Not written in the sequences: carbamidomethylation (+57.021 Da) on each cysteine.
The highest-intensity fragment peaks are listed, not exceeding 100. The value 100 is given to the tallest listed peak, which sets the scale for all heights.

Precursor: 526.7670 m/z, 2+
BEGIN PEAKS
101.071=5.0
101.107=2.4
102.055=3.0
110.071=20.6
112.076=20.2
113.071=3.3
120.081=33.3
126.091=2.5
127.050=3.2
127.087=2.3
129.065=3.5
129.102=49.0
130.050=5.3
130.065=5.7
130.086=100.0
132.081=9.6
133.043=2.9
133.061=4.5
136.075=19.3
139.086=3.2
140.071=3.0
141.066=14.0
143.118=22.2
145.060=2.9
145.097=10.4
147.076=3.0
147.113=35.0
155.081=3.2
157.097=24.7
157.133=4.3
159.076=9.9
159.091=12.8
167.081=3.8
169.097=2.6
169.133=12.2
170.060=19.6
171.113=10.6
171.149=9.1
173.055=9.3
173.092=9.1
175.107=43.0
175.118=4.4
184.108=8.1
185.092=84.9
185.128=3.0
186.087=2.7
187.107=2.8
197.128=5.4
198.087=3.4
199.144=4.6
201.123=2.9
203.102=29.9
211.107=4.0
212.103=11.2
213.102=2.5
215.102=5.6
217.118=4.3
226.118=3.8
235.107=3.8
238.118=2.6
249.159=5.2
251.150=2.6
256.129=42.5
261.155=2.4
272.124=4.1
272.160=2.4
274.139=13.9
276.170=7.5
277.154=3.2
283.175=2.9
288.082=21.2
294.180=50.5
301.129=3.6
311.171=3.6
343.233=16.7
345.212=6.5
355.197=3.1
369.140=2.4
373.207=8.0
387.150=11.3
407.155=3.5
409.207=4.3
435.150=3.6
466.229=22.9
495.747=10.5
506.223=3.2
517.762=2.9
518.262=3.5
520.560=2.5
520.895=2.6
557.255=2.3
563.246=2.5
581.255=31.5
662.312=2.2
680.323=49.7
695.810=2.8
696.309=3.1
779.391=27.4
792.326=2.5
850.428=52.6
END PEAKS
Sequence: TTAVVN[+0.9840]GDFK
Probability: 0.99
Mods: deamidation on N6; Chemical formula: C46H73N11O17; Calculated mass: 1051.5186 Da; Error: +0.8 ppm; Share of listed intensity explained: 70%; Bonds covered: 8 of 9; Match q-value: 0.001; Residues whose order the peaks leave open: none
Explained peaks: 147.11: y1, 294.18: y2, 409.21: y3, 466.23: y4, 581.26: y5, 680.32: y6, 779.39: y7, 850.43: y8, 203.10: b2, 274.14: b3, 373.21: b4, 129.10: y1-H2O, 130.09: y1-NH3, 276.17: y2-H2O, 277.15: y2-NH3, 563.25: y5-H2O, 662.31: y6-H2O, 185.09: b2-H2O, 256.13: b3-H2O, 355.20: b4-H2O, 175.11: a2, 345.21: a4, 517.76: parent-H2O²⁺, 143.12: internal AV-CO, 145.06: internal N[+0.9840]G-CO, 145.10: internal TA-CO, 155.08: internal TA-H2O, 171.11: internal AV, 171.15: internal VV-CO, 173.06: internal N[+0.9840]G, 173.09: internal TA, 187.11: internal VN[+0.9840]-CO, 199.14: internal VV, 215.10: internal VN[+0.9840], 272.12: internal VN[+0.9840]G, 272.16: internal TAV, 288.08: internal N[+0.9840]GD, 387.15: internal VN[+0.9840]GD, 435.15: internal N[+0.9840]GDF, 101.11: imm(K), 120.08: imm(F), 518.26: parent-H2O²⁺ M+1

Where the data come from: The sample is from Brugia malayi. Conditions of this sample: material: microfilariae; time: microfilariae; treatment: PNGase F deglycosylation in 18O water; extract: total tryptic peptides (no enrichment). Digest: trypsin. For these measurements the instrument was Q Exactive and fragmentation was done by HCD.